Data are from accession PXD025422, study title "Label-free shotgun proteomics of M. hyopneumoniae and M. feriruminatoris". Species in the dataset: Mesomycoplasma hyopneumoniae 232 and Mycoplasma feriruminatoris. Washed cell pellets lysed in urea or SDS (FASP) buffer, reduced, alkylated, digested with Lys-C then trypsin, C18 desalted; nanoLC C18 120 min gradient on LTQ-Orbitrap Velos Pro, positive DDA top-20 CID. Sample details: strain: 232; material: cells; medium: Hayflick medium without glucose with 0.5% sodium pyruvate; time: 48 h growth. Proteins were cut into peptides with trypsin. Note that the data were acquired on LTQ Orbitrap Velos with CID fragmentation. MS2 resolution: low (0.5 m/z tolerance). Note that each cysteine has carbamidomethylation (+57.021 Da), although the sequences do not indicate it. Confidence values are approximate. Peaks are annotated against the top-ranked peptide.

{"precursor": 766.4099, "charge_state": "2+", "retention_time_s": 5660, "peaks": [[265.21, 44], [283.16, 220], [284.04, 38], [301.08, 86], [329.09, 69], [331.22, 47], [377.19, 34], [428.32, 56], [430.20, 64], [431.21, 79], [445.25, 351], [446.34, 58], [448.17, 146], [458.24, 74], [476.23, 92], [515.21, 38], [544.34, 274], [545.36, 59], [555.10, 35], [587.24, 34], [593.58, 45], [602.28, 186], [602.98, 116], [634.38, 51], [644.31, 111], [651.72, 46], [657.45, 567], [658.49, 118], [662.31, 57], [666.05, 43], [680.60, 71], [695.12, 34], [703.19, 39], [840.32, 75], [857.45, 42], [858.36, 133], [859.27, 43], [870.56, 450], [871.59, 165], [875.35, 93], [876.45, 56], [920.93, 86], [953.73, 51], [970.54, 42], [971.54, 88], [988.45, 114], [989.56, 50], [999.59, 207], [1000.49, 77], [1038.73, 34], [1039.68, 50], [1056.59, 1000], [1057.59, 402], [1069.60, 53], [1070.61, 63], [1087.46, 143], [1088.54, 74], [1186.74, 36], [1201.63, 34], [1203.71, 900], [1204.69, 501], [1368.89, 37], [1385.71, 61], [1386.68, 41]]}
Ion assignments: 331.22 = y3 +ALK; 445.25 = y4 +N; 544.34 = y5 +V; 657.45 = y6 +L; 870.56 = y8 +NV; 999.59 = y9 +E; 1056.59 = y10 +G; 1203.71 = y11 +F; 602.28 = y11^2; 680.60 = y13^2 +GV; 329.09 = b4; 476.23 = b5 +F; 662.31 = b7 +GE; 875.35 = b9 +NV; 988.45 = b10 +L; 1087.46 = b11 +V; 1201.63 = b12 +N; 1385.71 = b14 +AL; 428.32 = y4-17; 1038.73 = y10-18; 1186.74 = y11-17; 458.24 = b5-18; 515.21 = b6-18; 644.31 = b7-18; 857.45 = b9-18; 858.36 = b9-17; 970.54 = b10-18; 971.54 = b10-17; 1069.60 = b11-18; 1070.61 = b11-17; 301.08 = a4; 448.17 = a5; 446.34 = y4 iso1; 545.36 = y5 iso1; 658.49 = y6 iso1; 859.27 = b9-17 iso1; 871.59 = y8 iso1; 876.45 = b9 iso1; 989.56 = b10 iso1; 1000.49 = y9 iso1; 1057.59 = y10 iso1; 1088.54 = b11 iso1; 1204.69 = y11 iso1; 1386.68 = b14 iso1
Possible identities: {"GDGVFGENVLVNALK": "high"}
Molecular formula: C68H110N18O22
Calculated mass: 1530.8042 Da
Precursor error: +0.7 ppm
Intensity explained: 86%
Cleavages seen: 10 of 14
Source protein: DNA ligase (ligA, Q601T8)
Measured neutral mass: 1530.805 Da
Order taken from the database: G1-D2, G3-V4, N8-V9, A13-L14